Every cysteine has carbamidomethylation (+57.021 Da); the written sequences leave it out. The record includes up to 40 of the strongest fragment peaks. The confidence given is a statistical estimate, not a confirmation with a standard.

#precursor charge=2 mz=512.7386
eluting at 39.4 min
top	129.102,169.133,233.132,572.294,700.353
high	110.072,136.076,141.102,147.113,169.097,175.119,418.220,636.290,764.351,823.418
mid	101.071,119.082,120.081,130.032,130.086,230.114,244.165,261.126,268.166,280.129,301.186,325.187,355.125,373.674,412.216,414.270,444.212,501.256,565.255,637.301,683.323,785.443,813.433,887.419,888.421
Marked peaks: y1 (175.119); y3 (418.220); y4 (565.255); y5 (636.290); y6 (764.351); b2 (261.126); y4-64 (501.256); y5-64 (572.294); y6-64 (700.353); y7-64 (813.433); b3-64 (325.187); a2 (233.132); immonium Q (101.071)
Assignment: M[Oxidation]LQAM[Oxidation]GWR
Confidence in the match: near certain, 99%
Alternative assignments: none in contention
Calculated monoisotopic mass: 1023.4630 Da | Error: -0.4 ppm | Share of listed intensity explained: 44% | Cleavages seen: 5 of 7 | Protein: RNA-binding protein 5 (RBM5, P52756) | Organism: Homo sapiens | Measured neutral mass: 1023.463 Da | Stretches of unproven order: M1-L2, G6-W7

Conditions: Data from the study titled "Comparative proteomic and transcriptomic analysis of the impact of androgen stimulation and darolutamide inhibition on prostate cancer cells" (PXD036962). Sample from Homo sapiens. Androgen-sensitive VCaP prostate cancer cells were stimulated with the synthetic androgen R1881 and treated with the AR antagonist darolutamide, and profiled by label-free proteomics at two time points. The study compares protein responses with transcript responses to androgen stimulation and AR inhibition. Digestion of the proteins employed trypsin. Instrument: Q Exactive Plus, HCD.